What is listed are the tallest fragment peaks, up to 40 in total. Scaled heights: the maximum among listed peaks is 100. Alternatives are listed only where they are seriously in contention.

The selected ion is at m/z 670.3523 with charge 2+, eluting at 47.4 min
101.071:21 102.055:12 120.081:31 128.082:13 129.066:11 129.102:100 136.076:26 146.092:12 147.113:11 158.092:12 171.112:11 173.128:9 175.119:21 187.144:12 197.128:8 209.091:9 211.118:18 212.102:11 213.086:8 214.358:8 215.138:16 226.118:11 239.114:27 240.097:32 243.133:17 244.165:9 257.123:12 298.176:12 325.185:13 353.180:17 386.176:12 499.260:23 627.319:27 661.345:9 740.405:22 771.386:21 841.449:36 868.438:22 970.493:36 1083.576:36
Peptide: QQLETLQLD[Dehydrated]GGR
Conf.: fairly high, 85%
Chemical formula: C56H94N18O20 | Monoisotopic mass: 1338.6892 Da | Bonds covered: 7 of 11 | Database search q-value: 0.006 | Observed mass: 1338.690 Da | Order not shown by the fragments: E4-T5, D9-G11
Peaks accounted for: 101.071 = a(1) | 102.055 = Imm-E | 158.092 = y(1)-NH3 | 175.119 = y(1) | 187.144 = TL-CO internal | 197.128 = TL-H2O internal | 215.138 = TL internal | 239.114 = b(2)-H2O | 240.097 = b(2)-NH3 | 243.133 = LE internal | 257.123 = b(2) | 353.180 = b(3)-NH3 | 386.176 = y(4) | 627.319 = y(6) | 661.345 = prec-H2O^2 | 740.405 = y(7) | 841.449 = b(7) | 970.493 = y(9) | 1083.576 = y(10)

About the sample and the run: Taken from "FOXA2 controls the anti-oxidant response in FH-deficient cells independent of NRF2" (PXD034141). Material from Mus musculus was analysed. Proteins were subjected to digestion with trypsin. Spectra were acquired by HCD fragmentation; the instrument was Q Exactive HF.